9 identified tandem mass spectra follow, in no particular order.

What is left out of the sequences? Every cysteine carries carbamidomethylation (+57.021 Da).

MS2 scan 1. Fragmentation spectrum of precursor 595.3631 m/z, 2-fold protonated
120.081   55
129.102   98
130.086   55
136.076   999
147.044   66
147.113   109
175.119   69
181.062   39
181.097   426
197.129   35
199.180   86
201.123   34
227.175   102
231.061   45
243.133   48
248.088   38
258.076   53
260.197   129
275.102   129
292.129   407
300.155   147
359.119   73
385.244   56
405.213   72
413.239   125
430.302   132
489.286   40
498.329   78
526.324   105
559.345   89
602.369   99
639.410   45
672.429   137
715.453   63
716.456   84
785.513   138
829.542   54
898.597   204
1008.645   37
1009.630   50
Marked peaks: y1 +K = 147.11, y2 +L = 260.20, y4 +GI = 430.30, y5 +E = 559.35, y6 +L = 672.43, y7 +L = 785.51, y8 +L = 898.60, b2 +YQ = 292.13, b3 +L = 405.21, y1-H2O = 129.10, y1-NH3 = 130.09, y9-H2O = 1008.65, y9-NH3 = 1009.63, b2-NH3 = 275.10, internal LL-CO = 199.18, internal LL = 227.18, internal LE = 243.13, internal LEG = 300.16, internal LLEG = 413.24, imm. Y = 136.08
Best match: YQLLLEGILK
Certainty: 0.99

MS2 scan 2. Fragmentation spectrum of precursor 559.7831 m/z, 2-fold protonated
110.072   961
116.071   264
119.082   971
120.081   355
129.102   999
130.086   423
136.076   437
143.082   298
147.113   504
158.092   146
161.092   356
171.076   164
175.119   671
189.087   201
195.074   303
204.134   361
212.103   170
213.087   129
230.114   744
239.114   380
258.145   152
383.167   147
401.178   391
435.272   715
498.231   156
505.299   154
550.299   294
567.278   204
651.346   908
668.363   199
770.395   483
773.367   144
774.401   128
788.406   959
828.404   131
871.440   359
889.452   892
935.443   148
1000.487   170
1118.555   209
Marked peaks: y1 +R = 175.12, y3 +LF = 435.27, y4 +D = 550.30, y5 +T = 651.35, y6 +H = 788.41, y7 +T = 889.45, b2 +TQ = 230.11, y1-NH3 = 158.09, y6-H2O = 770.40, y7-H2O = 871.44, y8-NH3 = 1000.49, b2-H2O = 212.10, b2-NH3 = 213.09, precursor = 1118.56, internal TH = 239.11, imm. H = 110.07, imm. F = 120.08
Best match: TQTHTDLFR
Certainty: 0.99

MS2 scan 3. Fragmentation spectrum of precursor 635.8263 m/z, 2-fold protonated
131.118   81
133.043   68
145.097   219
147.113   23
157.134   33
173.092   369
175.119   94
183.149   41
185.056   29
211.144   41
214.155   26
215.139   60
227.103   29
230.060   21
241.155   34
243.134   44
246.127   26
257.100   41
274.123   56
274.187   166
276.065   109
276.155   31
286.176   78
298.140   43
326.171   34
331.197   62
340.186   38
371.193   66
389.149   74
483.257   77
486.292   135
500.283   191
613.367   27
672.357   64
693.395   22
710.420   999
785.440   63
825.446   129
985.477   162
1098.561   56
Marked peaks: y1 +R = 175.12, y2 +V = 274.19, y4 +PE = 500.28, y5 +L = 613.37, y6 +P = 710.42, y7 +D = 825.45, y8 +C = 985.48, y9 +L = 1098.56, b2 +TA = 173.09, b3 +L = 286.18, y4-NH3 = 483.26, y6-NH3 = 693.40, a2 = 145.10, internal PL-CO = 183.15, internal PL = 211.14, internal PE = 227.10, internal LC-CO = 246.13, internal LC = 274.12, internal CD = 276.07, internal DPL = 326.17, internal LPE = 340.19, internal LCD = 389.15, imm. C(cam) = 133.04
Best match: TALCDPLPEVR
Certainty: 0.99

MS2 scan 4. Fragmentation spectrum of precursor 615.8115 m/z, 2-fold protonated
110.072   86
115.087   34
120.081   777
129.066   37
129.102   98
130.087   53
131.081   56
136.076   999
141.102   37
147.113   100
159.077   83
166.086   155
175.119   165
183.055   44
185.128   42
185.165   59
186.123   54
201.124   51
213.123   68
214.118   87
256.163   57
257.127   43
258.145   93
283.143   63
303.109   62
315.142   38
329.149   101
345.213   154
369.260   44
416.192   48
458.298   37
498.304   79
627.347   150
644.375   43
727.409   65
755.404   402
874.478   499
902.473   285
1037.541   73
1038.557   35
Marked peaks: y1 +F = 166.09, y2 +Y = 329.15, b3 +RIV = 369.26, b4 +E = 498.30, b5 +E = 627.35, b6 +Q = 755.40, b7 +F = 902.47, a6 = 727.41, a7 = 874.48, imm. F = 120.08, imm. Y = 136.08
Best match: RIVEEQFYF
Certainty: 0.99

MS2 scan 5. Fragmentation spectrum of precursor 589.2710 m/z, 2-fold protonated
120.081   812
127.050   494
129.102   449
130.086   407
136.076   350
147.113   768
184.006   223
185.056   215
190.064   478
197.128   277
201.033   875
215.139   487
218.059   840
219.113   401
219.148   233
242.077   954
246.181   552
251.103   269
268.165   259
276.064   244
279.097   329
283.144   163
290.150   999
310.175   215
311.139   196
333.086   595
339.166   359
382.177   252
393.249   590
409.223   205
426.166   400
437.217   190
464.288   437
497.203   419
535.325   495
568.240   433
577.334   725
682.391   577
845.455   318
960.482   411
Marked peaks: y1 +K = 147.11, y2 +V = 246.18, y3 +F = 393.25, y4 +A = 464.29, y5 +A = 535.33, y5²⁺ = 268.17, y6 +F = 682.39, y7 +Y = 845.46, y8 +D = 960.48, b2 +GC = 218.06, b3 +D = 333.09, y1-H2O = 129.10, y1-NH3 = 130.09, a2 = 190.06, internal FA = 219.11, internal DY-CO = 251.10, internal CD = 276.06, internal DY = 279.10, internal YF-CO = 283.14, internal FAA = 290.15, internal YF = 311.14, internal YFA = 382.18, internal DYF = 426.17, internal FAAF = 437.22, internal DYFA = 497.20, imm. F = 120.08, imm. Y = 136.08
Best match: GCDYFAAFVK
Certainty: 0.99

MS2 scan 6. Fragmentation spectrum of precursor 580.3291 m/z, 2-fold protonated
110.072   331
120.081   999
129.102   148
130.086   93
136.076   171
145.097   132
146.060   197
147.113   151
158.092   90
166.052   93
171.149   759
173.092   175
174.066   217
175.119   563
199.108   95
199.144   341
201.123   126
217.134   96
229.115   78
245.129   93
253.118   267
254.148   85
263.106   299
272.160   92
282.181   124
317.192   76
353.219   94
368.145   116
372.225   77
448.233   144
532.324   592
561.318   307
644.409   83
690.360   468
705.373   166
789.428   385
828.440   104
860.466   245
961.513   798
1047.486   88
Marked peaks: y1 +R = 175.12, y3 +AA = 317.19, y4 +M = 448.23, y5 +L = 561.32, y6 +E = 690.36, y7 +V = 789.43, y8 +A = 860.47, y9 +T = 961.51, b2 +VV = 199.14, y1-NH3 = 158.09, b3-H2O = 282.18, b4-H2O = 353.22, a2 = 171.15, internal TA-CO = 145.10, internal TA = 173.09, internal VT = 201.12, internal VTA-H2O = 254.15, internal VTA = 272.16
Best match: VVTAVELMAAR
Certainty: 0.99

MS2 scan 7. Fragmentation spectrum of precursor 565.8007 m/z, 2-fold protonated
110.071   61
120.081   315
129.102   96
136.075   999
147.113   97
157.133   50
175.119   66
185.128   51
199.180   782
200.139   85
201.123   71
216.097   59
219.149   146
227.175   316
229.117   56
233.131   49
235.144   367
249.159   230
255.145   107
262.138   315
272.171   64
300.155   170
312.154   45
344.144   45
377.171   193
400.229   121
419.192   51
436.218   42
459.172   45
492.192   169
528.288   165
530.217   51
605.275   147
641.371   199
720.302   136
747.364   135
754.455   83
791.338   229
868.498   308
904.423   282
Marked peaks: y1 +K = 147.11, y2 +D = 262.14, y4 +DD = 492.19, y5 +I = 605.28, y6 +D = 720.30, y7 +A = 791.34, y8 +I = 904.42, b2 +II = 227.18, y1-H2O = 129.10, a2 = 199.18, internal IAD = 300.16, internal DID = 344.14, internal DIDD = 459.17
Best match: IIIADIDDDK
Certainty: 0.99

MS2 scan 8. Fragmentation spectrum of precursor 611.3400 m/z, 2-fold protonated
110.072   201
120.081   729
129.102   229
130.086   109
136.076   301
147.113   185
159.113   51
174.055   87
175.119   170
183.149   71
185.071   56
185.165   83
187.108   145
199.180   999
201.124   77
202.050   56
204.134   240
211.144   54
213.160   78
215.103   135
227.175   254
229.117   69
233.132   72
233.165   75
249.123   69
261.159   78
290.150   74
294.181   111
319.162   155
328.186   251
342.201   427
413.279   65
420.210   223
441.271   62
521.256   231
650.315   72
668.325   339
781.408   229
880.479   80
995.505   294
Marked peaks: y1 +K = 147.11, y2 +G = 204.13, y3 +D = 319.16, y4 +T = 420.21, y5 +T = 521.26, y6 +F = 668.33, y7 +I = 781.41, y8 +V = 880.48, y9 +D = 995.51, b2 +LI = 227.18, b3 +D = 342.20, b4 +V = 441.27, y1-H2O = 129.10, y1-NH3 = 130.09, y2-NH3 = 187.11, y6-H2O = 650.32, a2 = 199.18, a4 = 413.28, internal VI-CO = 185.17, internal ID-CO = 201.12, internal VI = 213.16, internal DV = 215.10, internal ID = 229.12, internal IF-CO = 233.17, internal FT = 249.12, internal IF = 261.16, internal IDV = 328.19, imm. F = 120.08
Best match: LIDVIFTTDGK
Certainty: 0.99

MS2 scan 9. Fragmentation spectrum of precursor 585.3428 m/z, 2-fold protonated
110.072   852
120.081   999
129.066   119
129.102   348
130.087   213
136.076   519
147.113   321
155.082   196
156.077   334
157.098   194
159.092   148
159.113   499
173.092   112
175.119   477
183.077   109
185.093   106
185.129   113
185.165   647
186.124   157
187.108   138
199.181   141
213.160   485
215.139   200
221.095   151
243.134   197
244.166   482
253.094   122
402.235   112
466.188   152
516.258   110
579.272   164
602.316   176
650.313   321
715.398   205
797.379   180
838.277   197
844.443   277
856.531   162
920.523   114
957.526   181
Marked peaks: y1 +K = 147.11, y2 +P = 244.17, y4 +SA = 402.24, y6 +AE = 602.32, y7 +L = 715.40, y8 +E = 844.44, y9 +I = 957.53, b2 +VL = 213.16, y1-H2O = 129.10, y1-NH3 = 130.09, a2 = 185.17
Best match: VLIELAESAPK
Certainty: 0.99

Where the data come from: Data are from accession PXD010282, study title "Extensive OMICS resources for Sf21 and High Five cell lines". The study's record names Spodoptera frugiperda and Trichoplusia ni. The proteins had been digested by trypsin. The software merged each recognised isotope cluster into one peak at charge 1.